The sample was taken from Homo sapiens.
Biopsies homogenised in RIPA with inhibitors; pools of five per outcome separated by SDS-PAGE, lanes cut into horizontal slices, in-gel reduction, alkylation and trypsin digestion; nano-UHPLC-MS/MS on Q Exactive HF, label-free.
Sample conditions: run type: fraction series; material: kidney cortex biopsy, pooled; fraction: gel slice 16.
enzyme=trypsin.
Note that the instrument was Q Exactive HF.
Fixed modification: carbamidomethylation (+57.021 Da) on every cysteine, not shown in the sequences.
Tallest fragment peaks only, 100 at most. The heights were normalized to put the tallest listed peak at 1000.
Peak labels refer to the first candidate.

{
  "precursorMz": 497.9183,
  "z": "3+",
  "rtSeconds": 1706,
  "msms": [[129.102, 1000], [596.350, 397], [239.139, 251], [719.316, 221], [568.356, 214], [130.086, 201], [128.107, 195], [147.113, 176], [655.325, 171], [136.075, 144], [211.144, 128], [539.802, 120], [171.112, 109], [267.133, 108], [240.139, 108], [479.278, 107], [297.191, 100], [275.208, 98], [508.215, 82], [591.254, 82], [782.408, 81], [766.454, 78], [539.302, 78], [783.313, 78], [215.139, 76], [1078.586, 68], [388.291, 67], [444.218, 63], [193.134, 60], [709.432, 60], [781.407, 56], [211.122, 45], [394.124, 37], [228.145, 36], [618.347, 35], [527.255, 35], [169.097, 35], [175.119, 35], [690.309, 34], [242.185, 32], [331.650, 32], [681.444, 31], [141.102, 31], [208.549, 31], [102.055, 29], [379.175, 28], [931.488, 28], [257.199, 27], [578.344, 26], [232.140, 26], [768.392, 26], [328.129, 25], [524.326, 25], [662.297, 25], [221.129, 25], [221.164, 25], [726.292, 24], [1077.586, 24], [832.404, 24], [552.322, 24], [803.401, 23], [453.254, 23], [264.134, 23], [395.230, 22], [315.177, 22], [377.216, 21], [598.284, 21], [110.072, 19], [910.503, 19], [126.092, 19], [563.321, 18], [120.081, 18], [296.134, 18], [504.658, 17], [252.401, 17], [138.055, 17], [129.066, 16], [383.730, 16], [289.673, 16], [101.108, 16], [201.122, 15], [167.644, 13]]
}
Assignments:
175.12 → y(1)
232.14 → y(2)
379.18 → y(3)
508.22 → y(4)
328.13 → y(5)²⁺
726.29 → y(6)
783.31 → y(7)
228.15 → b(2)
596.35 → b(6)
709.43 → b(7)
766.45 → b(8)
383.73 → b(8)²⁺
315.18 → y(3)-CH4SO
444.22 → y(4)-CH4SO
591.25 → y(5)-CH4SO
719.32 → y(7)-CH4SO
211.12 → b(2)-NH3
479.28 → b(5)-H2O
240.14 → b(5)-H2O²⁺
578.34 → b(6)-H2O
289.67 → b(6)-H2O²⁺
568.36 → a(6)
102.06 → Imm-E
Ranking:
  ARPATVLGAM(ox)EM(ox)GR - 99%
Monoisotopic mass: 1490.7334 Da
Error: -0.2 ppm
Explained intensity: 30%
Cleavages seen: 9 of 13
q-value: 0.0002
Observed mass: 1490.733 Da
Order not shown by the fragments: A1-R2, P3-V6